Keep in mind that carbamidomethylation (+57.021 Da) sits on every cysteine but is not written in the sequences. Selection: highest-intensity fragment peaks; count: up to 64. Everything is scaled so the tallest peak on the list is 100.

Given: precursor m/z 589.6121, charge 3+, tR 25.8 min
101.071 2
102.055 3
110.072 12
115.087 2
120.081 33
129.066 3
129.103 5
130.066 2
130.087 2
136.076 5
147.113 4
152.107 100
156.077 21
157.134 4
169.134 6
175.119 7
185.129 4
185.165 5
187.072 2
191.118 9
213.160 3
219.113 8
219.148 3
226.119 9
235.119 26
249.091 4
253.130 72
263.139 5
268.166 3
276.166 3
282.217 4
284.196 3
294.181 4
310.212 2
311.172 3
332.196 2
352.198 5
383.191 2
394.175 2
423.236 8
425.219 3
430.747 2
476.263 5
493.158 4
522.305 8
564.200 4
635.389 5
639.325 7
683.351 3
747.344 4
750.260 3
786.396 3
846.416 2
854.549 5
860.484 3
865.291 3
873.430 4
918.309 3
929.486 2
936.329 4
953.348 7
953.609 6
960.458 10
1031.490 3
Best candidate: M(+15.99)TDEAGEDAK(+68.03)LVAVPH, 0.90
Elemental formula: C75H119N19O28S
Error: -2.7 ppm
Bonds covered: 12 of 15
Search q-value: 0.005
Protein match: Inorganic pyrophosphatase (ppa, P0A7B0)
Residues: 96-111
Protein's organism: Escherichia coli
Observed mass: 1765.814 Da
Specificity: one end was not made by the enzyme
Peak assignments: 156.077 is y1 +H, 253.130 is y2 +P, 352.198 is y3 +V, 423.236 is y4 +A, 522.305 is y5 +V, 635.389 is y6 +L, 249.091 is b2 +M(+15.99)T, 493.158 is b4 +DE, 564.200 is b5 +A, 750.260 is b7 +GE, 865.291 is b8 +D, 936.329 is b9 +A, 235.119 is y2-H2O, 918.309 is b9-H2O, 268.166 is int. AVP, 284.196 is int. LVA, 383.191 is int. DAK(+68.03), 102.055 is imm. E, 110.072 is imm. H

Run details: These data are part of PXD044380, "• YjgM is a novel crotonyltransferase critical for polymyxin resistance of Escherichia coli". Sample from Escherichia coli. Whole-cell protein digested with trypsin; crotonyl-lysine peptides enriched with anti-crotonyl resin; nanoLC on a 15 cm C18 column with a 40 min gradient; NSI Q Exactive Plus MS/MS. Sample details: material: whole-cell protein; genotype: wild type; extract: crotonyl-lysine peptide enrichment. Digest: trypsin. The peptide ions were fragmented by HCD.